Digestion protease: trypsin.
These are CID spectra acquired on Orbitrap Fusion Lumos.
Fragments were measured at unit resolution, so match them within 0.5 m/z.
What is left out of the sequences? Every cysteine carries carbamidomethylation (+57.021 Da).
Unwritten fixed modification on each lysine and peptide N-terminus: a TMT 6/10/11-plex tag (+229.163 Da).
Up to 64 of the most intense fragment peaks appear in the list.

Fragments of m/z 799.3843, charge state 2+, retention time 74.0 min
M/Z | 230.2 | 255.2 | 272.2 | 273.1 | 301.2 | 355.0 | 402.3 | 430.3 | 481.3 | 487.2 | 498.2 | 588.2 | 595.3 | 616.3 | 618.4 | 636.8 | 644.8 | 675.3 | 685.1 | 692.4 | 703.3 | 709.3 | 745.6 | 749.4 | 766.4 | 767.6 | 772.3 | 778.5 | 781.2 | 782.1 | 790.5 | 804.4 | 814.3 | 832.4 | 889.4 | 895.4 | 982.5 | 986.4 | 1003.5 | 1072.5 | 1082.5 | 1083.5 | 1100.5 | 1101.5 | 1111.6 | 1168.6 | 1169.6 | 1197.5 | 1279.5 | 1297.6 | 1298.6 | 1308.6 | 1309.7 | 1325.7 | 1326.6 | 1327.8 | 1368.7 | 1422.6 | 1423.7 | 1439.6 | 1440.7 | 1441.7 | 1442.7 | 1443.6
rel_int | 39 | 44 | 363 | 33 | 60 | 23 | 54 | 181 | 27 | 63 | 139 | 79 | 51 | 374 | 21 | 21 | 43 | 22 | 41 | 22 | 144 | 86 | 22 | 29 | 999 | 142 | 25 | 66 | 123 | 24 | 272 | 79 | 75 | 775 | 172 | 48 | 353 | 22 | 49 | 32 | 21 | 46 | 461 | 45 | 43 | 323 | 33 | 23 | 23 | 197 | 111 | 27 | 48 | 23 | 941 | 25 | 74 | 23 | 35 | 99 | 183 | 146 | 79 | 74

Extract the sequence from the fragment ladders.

Neutral precursor mass: 1596.754 Da, from m/z 799.3843 at charge 2+.

y series, C-terminal end first, starting from the mass of water plus a proton (19.018):
y2 272.2: +253.2 = a gap that fits P + R (order open)
y4 498.2: +226.0 = a gap that fits E + P, or L/I + L/I (order open)
y6 709.3: +211.1 = a gap that fits N + P (order open)
y7 766.4: +57.1 = G
y8 895.4: +129.0 = E
y9 982.5: +87.1 = S
y10 1111.6: +129.1 = E
y11 1168.6: +57.0 = G
y12 1297.6: +129.0 = E
MH+ minus the last y ion: 300.2 = A with the terminal +229.16

b ions: N-terminus first, starting mass one proton (1.007):
b1 301.2: +300.2 = A with the terminal +229.16
b2 430.3: +129.1 = E
b3 487.2: +56.9 = G
b4 616.3: +129.1 = E
b5 703.3: +87.0 = S
b6 832.4: +129.1 = E
b7 889.4: +57.0 = G
b8 986.4: +97.0 = P
b9 1100.5: +114.1 = N
b10 1197.5: +97.0 = P
b11 1326.6: +129.1 = E
b12 1423.7: +97.1 = P
Gap between the last b ion and the whole peptide (MH+, less water): 156.1 = R

Calculated mass 1596.758 Da; matched peptide AEGESEGPNPEPR.

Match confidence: 0.99
Fragment assignments: 766.4 = y7; 1326.6 = b11; 832.4 = b6; 1100.5 = b9; 616.3 = b4; 272.2 = y2; 982.5 = y9; 1168.6 = y11; 790.5 = precursor-H2O²⁺; 1297.6 = y12; 430.3 = b2; 889.4 = b7; 703.3 = b5; 498.2 = y4; 1298.6 = y12 iso1; 709.3 = y6; 588.2 = a4; 804.4 = a6; 814.3 = b6-H2O; 487.2 = b3; 301.2 = b1; 402.3 = a2; 595.3 = y5-NH3; 895.4 = y8; 1309.7 = b11-NH3; 1083.5 = b9-NH3; 1101.5 = b9 iso1; 255.2 = y2-NH3; 1111.6 = y10; 1423.7 = b12; 1072.5 = a9; 749.4 = y7-NH3; 1308.6 = b11-H2O; 481.3 = y4-NH3; 1327.8 = b11 iso1; 1279.5 = y12-H2O; 1197.5 = b10; 986.4 = b8; 692.4 = y6-NH3; 675.3 = a5; 1082.5 = b9-H2O